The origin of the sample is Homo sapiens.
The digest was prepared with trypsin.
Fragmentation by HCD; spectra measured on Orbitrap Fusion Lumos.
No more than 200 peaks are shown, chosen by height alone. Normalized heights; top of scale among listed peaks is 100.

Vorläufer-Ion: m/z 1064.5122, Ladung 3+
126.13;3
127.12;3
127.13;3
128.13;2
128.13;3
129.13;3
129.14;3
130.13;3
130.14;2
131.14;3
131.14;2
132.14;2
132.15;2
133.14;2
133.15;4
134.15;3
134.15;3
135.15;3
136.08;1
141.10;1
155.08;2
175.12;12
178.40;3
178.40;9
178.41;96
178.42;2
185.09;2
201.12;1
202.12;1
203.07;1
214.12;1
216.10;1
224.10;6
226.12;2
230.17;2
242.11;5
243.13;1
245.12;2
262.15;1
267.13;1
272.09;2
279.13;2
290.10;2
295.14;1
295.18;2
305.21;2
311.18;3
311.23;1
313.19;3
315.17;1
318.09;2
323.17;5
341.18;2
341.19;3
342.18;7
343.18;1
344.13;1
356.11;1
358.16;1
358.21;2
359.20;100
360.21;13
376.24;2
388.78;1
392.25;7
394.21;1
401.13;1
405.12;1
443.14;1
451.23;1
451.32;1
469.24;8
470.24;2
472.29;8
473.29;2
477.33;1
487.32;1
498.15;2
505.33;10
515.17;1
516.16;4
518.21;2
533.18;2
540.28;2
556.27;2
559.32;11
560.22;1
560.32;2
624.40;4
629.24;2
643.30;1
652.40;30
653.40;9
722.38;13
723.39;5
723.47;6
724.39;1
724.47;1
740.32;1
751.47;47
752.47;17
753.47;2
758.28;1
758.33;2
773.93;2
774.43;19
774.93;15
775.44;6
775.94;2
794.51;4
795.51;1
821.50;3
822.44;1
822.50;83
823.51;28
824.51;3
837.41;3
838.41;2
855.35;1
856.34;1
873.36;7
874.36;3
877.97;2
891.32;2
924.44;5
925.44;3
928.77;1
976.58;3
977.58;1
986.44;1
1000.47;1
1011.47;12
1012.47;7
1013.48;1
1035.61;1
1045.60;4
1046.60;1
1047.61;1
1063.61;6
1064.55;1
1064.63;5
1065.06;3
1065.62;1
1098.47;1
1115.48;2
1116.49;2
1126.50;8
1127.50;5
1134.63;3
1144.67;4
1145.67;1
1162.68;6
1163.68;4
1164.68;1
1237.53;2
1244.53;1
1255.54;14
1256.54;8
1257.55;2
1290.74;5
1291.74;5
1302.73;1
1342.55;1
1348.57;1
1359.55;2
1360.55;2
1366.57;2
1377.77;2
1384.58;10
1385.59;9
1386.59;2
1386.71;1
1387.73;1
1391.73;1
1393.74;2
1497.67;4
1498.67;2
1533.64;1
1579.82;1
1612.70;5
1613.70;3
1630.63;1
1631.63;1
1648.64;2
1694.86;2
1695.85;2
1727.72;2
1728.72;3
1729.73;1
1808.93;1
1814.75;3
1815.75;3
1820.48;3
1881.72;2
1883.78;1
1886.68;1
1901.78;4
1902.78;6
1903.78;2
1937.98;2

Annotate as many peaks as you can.
175.12 [y1 +R], 262.15 [y2 +S], 359.20 [y3 +P], 472.29 [y4 +I], 559.32 [y5 +S], 722.38 [y6 +Y], 837.41 [y7 +D], 924.44 [y8 +S], 1011.47 [y9 +S], 1126.50 [y10 +D], 1255.54 [y11 +E], 1384.58 [y12 +E], 1497.67 [y13 +L], 1612.70 [y14 +D], 1727.72 [y15 +D], 1814.75 [y16 +S], 1901.78 [y17 +S], 392.25 [b1 +[+304.2071]-S], 505.33 [b2 +L], 652.40 [b3 +F], 751.47 [b4 +V], 822.50 [b5 +A], 976.58 [b7 +PG], 1162.68 [b9 +SV], 1290.74 [b10 +Q], 1377.77 [b11 +S], 1579.82 [b13 +SD], 1694.86 [b14 +D], 245.12 [y2-NH3], 341.19 [y3-H2O], 342.18 [y3-NH3], 1237.53 [y11-H2O], 1366.57 [y12-H2O], 1883.78 [y17-H2O], 487.32 [b2-H2O], 1045.60 [b8-H2O], 1144.67 [b9-H2O], 477.33 [a2], 624.40 [a3], 723.47 [a4], 794.51 [a5], 155.08 [internal PG], 185.09 [internal PS], 201.12 [internal SI], 203.07 [internal SD], 216.10 [internal QS], 224.10 [internal PGS-H2O], 226.12 [internal APG], 242.11 [internal PGS], 243.13 [internal LE], 272.09 [internal SSD-H2O], 290.10 [internal SSD], 315.17 [internal SVQ], 318.09 [internal SDD], 341.18 [internal PGSV], 358.16 [internal DLE], 405.12 [internal SSDD], 469.24 [internal PGSVQ], 556.27 [internal PGSVQS], 136.08 [immonium Y], 305.21 [intact tag], 126.13 [reporter ion], 127.12 [reporter ion], 127.13 [reporter ion], 128.13 [reporter ion], 128.13 [reporter ion], 129.13 [reporter ion], 129.14 [reporter ion], 130.13 [reporter ion], 130.14 [reporter ion], 131.14 [reporter ion], 131.14 [reporter ion], 132.14 [reporter ion], 132.15 [reporter ion], 133.14 [reporter ion], 133.15 [reporter ion], 134.15 [reporter ion], 134.15 [reporter ion], 135.15 [reporter ion], 343.18 [y3-NH3 isotope], 360.21 [y3 isotope], 470.24 [internal PGSVQ isotope], 473.29 [y4 isotope], 560.32 [y5 isotope], 653.40 [b3 isotope], 723.39 [y6 isotope], 724.39 [y6 2nd isotope], 724.47 [a4 isotope], 752.47 [b4 isotope], 753.47 [b4 2nd isotope], 795.51 [a5 isotope], 823.51 [b5 isotope], 824.51 [b5 2nd isotope], 838.41 [y7 isotope], 925.44 [y8 isotope], 977.58 [b7 isotope], 1012.47 [y9 isotope], 1013.48 [y9 2nd isotope], 1046.60 [b8-H2O isotope], 1047.61 [b8-H2O 2nd isotope], 1127.50 [y10 isotope], 1145.67 [b9-H2O isotope], 1163.68 [b9 isotope], 1164.68 [b9 2nd isotope], 1256.54 [y11 isotope], 1257.55 [y11 2nd isotope], 1291.74 [b10 isotope], 1385.59 [y12 isotope], 1386.59 [y12 2nd isotope], 1498.67 [y13 isotope], 1613.70 [y14 isotope], 1695.85 [b14 isotope], 1728.72 [y15 isotope], 1729.73 [y15 2nd isotope], 1815.75 [y16 isotope], 1902.78 [y17 isotope], 1903.78 [y17 2nd isotope]

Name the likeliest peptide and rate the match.
1. [+304.2071]-SLFVAPGSVQSSDDLEEDSSDYSIPSR (prob. 99%)

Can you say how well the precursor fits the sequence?
We calculate m/z 1064.5111, so the error is +1.0 ppm.